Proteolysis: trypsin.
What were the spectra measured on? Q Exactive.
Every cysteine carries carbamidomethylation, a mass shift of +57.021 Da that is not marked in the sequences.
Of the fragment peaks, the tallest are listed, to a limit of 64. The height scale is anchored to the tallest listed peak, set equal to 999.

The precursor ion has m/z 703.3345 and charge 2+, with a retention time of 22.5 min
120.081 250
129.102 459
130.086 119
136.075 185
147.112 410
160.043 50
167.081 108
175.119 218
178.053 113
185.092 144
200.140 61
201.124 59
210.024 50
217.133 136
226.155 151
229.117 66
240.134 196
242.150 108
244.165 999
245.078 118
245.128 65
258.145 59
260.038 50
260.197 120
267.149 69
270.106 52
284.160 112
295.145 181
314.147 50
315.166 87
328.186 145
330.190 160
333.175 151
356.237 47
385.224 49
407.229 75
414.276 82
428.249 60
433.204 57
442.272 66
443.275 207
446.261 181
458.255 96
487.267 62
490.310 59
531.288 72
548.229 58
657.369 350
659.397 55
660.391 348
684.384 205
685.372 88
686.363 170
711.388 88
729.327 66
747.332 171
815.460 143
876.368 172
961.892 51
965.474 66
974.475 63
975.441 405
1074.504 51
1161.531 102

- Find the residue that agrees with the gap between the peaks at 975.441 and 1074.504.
  Gap: 99.063 | Match: valine (V) | Residue mass: 99.068

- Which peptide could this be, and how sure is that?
  FPSVVEAQDNDGK
Match probability: 99%

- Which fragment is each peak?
  imm F (120.081); y1-18 (129.102); y1-17 (130.086); y1 (147.112); a2 (217.133); b2 (245.128); int. PSV (284.160); b3-18 (314.147); int. VVE (328.186); y4 (433.204); y5 (548.229); y7 (747.332); y8 (876.368); y9 (975.441); y10 (1074.504); y11 (1161.531)

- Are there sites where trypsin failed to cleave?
  Missed cleavages: none.

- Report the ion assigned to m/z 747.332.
  Ion: y7. m/z: 747.332. Corresponds to the last 7 residues (AQDNDGK), charge 1+.

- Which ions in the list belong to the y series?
  y1, y4, y5, y7, y8, y9, y10 and y11.

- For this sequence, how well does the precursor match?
  theoretical_mz=703.3333; error=+1.7 ppm.